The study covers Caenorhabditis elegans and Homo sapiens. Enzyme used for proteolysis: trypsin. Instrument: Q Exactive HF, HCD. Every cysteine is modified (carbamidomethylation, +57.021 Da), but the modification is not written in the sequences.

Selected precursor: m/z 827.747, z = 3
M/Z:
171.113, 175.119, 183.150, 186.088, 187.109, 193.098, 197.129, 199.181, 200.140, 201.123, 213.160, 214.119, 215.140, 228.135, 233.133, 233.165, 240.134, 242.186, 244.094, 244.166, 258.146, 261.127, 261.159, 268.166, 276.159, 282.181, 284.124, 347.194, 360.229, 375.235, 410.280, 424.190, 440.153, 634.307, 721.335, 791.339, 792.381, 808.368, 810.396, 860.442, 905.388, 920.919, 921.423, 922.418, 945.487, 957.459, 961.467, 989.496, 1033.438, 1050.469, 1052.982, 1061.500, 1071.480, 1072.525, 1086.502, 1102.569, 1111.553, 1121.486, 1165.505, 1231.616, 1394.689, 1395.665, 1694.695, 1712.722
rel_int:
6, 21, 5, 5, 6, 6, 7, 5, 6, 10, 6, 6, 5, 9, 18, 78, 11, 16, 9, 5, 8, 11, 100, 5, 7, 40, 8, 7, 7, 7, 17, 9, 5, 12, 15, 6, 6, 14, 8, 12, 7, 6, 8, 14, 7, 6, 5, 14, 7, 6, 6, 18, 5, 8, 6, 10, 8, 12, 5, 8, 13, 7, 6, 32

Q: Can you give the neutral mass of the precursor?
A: 2480.219 Da, from (m/z − 1.00728) × 3.

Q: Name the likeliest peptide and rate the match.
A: IFVPALKPTSDFDQNSSGTEAEK
Posterior probability: 0.99
Alternatives: none found

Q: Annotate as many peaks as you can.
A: 261.159 = b2, 233.165 = a2, 282.181 = internal-PAL, 1712.722 = y16, 1061.500 = y20²⁺, 410.280 = internal-PALK, 242.186 = internal-LK, 721.335 = y7, 808.368 = y8, 922.418 = y9, 634.307 = y6, 244.094 = internal-DQ, 258.146 = y2-H2O, 921.423 = y17²⁺ isotope, 1033.438 = y10-NH3, 197.129 = internal-VP, 347.194 = y3, 276.159 = y2, 360.229 = b3, 905.388 = y9-NH3, 1052.982 = y20-NH3²⁺, 1050.469 = y10, 920.919 = y17²⁺, 791.339 = y8-NH3, 1694.695 = y16-H2O, 1165.505 = y11, 268.166 = internal-VPA

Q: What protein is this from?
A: Poly [ADP-ribose] polymerase tankyrase (tank-1, Q9TXQ1, Caenorhabditis elegans), residues 1235 to 1257.

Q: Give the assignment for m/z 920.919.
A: That's y17²⁺ at m/z 920.919, in other words the last 17 residues (KPTSDFDQNSSGTEAEK), charge 2+.